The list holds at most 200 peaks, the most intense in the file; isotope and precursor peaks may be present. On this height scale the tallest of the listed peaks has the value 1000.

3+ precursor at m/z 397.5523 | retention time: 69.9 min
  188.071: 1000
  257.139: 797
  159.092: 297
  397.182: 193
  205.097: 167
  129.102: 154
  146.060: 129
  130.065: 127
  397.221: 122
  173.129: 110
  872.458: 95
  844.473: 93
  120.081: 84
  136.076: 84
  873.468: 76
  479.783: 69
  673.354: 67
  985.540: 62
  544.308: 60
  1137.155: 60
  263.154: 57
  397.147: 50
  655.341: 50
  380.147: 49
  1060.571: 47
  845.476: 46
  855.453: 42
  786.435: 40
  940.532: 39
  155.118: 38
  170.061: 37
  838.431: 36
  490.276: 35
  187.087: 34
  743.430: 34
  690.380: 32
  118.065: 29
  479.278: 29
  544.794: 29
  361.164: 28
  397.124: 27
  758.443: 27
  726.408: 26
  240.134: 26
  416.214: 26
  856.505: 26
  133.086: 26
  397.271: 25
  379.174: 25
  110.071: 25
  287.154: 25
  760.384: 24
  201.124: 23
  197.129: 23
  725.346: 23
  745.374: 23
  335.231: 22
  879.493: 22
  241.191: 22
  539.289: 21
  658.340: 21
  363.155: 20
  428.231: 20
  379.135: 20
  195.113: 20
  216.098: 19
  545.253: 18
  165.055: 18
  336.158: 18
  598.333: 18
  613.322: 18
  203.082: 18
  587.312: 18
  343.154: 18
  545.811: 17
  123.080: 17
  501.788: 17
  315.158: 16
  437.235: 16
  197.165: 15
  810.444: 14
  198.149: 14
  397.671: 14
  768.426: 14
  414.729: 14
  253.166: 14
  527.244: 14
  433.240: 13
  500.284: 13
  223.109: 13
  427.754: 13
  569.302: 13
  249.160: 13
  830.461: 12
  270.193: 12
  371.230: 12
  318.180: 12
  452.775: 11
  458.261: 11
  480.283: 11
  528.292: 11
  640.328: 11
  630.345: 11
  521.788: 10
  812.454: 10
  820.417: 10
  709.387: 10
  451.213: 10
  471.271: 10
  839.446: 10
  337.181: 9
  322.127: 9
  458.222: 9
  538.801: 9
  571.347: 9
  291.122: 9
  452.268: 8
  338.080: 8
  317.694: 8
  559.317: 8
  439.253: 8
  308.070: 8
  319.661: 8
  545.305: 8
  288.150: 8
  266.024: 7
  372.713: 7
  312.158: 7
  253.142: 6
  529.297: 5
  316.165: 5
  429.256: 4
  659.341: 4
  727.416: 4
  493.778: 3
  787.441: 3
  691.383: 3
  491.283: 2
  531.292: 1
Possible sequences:
1. KSAEKEISLW - 99%
Mods: none | Molecular formula: C54H87N13O17 | Calculated monoisotopic mass: 1189.6343 Da | Precursor error: +0.7 ppm | Explained intensity: 15% | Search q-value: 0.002 | Organism: Homo sapiens | Measured neutral mass: 1189.635 Da
Labelled peaks:
immonium W 159.09
y1 205.10
b6 673.35
b5 544.31
b6-18 655.34
b8-18 855.45
b7 786.44
y1-18 187.09
a7 758.44
b4 416.21
b8-18^2+ 428.23
b8^2+ 437.24
b7-18 768.43
y4-18 500.28
y2 318.18
b6^2+ 337.18
b9^2+ 493.78
b7 isotope 787.44

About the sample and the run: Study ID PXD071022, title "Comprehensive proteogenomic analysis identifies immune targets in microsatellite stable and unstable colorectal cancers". Sample from Homo sapiens. Sample conditions: material: primary tumor tissue (colon); clinical group: colorectal adenocarcinoma; extract: HLA class I peptides (W6/32 immunoprecipitation). No protease step here; the peptides were measured undigested. The instrument used was Orbitrap Ascend.